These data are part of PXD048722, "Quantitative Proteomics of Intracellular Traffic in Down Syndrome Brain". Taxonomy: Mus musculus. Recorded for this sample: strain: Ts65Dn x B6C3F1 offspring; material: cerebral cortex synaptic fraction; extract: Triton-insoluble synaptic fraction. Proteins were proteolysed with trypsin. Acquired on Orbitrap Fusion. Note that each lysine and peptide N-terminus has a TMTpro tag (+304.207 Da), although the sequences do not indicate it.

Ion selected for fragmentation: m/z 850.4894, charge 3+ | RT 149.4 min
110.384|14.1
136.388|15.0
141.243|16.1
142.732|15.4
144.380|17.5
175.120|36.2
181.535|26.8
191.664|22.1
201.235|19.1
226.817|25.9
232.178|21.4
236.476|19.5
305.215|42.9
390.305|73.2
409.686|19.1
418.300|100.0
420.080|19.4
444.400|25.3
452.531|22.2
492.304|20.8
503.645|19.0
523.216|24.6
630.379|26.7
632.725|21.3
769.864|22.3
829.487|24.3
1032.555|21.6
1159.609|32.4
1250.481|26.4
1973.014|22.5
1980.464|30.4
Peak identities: 175.120 y1 +R | 829.487 y9 | 1159.609 y12 +SEN | 418.300 b1 +I | 630.379 b3 +PD | 390.305 a1 | 305.215 tag ion
Peptide call: IPDISQKSENGGVGSLLAR
Reliability: 90%
Alternatives: none
Modifications: only the fixed ones
Monoisotopic mass: 2548.4470 Da
Residues whose order the peaks leave open: P2-D3, I4-K7, S8-N10, G11-A18